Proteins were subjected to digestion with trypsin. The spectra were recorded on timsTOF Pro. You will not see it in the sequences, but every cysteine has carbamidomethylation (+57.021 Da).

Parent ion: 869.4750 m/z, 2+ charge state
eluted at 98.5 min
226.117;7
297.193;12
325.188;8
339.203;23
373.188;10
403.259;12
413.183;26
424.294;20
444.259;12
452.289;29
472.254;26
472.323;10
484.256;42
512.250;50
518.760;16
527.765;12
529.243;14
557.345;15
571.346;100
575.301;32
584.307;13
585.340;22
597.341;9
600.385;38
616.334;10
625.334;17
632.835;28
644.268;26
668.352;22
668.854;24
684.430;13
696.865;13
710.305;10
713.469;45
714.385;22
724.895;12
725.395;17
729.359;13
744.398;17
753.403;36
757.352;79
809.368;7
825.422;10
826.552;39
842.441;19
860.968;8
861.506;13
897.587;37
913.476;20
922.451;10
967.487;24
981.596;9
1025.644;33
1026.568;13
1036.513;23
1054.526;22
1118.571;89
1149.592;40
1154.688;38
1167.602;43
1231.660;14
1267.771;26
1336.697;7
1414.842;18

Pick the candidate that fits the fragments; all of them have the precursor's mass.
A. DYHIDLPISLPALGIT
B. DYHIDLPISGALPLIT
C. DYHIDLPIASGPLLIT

A, namely DYHIDLPISLPALGIT.

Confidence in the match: very high, 99%
Labelled peaks: 339.203: int PALG | 403.259: y4 | 452.289: int PALGI | 518.760: b9-H2O++ | 527.765: b9++ | 529.243: b4 | 571.346: y6 | 575.301: b10-H2O++ | 584.307: b10++ | 632.835: b11++ | 644.268: b5 | 668.352: b12++ | 668.854: b12++ isotope | 684.430: y7 | 724.895: b13++ | 725.395: b13++ isotope | 729.359: a6 | 744.398: b14-H2O++ | 753.403: b14++ | 757.352: b6 | 860.968: parent-NH3++ | 967.487: b8 | 981.596: y10 | 1036.513: b9-H2O | 1054.526: b9 | 1149.592: b10-H2O | 1167.602: b10